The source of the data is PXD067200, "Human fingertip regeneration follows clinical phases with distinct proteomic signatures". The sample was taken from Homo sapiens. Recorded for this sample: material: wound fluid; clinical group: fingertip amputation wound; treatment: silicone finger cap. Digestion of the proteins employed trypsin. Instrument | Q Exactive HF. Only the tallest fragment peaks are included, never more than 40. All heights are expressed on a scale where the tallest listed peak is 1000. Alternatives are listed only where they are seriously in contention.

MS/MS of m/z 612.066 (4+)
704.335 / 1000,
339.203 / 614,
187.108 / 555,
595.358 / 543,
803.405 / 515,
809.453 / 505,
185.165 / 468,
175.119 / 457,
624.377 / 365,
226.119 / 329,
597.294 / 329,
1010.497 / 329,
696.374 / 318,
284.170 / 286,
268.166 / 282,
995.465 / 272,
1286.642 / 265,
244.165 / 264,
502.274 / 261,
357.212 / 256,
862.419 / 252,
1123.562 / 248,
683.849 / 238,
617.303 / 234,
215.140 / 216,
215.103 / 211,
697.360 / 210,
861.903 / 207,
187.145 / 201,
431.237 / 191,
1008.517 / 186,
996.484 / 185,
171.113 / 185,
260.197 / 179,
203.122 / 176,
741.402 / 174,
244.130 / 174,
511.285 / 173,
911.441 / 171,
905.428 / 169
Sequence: (+27.99)-SKLPGIVAEGRDDLYVSDAFHK [more likely than not]; alternatively S(+27.99)KLPGIVAEGRDDLYVSDAFHK [less likely]; alternatively SK(+27.99)LPGIVAEGRDDLYVSDAFHK [less likely]
The doubt is over which residue is modified.
Species: Homo sapiens
Peak assignments for the leading candidate: internal GI (171.113), internal VS (187.108), b2-18 (226.119), b2 (244.130), internal LPG (268.166), y2 (284.170), b3-18 (339.203), b3 (357.212), y3 (431.237), y4 (502.274), b5 (511.285), y5 (617.303), b6 (624.377), b13^2 (683.849), y6 (704.335), y7 (803.405), y15^2 (861.903), y16^2 (911.441), y18^2 (996.484)